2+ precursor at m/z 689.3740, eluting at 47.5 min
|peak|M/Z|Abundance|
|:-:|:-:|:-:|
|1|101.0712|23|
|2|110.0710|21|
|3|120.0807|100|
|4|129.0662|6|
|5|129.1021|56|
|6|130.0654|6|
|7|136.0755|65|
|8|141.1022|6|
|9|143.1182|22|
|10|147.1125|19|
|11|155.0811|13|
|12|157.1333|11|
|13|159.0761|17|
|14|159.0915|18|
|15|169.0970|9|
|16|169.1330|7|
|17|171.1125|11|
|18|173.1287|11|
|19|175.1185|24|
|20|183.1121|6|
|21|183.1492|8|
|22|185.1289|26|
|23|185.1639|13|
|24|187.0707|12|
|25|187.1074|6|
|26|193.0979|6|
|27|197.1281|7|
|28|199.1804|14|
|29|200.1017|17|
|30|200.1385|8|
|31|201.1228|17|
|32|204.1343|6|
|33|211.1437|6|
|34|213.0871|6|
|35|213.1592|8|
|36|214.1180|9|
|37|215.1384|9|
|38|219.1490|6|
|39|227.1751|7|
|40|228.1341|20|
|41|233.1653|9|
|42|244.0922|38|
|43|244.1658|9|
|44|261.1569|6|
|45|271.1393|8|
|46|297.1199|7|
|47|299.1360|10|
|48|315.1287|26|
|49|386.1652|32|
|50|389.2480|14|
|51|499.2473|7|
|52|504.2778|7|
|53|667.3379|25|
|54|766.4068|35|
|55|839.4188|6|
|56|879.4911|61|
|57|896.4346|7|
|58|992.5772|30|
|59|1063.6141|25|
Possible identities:
1. (cam)-AADALLVYDITR | 70%
2. AAD(cam)ALLVYDITR | 15%
The peaks do not settle the modification site.
Measured neutral mass: 1376.733 Da
Fragment matches (first sequence): 175.1185 y1, 389.2480 y3, 504.2778 y4, 667.3379 y5, 766.4068 y6, 879.4911 y7, 992.5772 y8, 1063.6141 y9, 129.0662 b1, 200.1017 b2, 315.1287 b3, 386.1652 b4, 499.2473 b5, 297.1199 b3-H2O, 101.0712 a1, 136.0755 Y immonium

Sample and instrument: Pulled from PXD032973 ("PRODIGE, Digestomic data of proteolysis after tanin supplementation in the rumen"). This sample is of Medicago x varia origin. Peptides were generated by digestion with trypsin.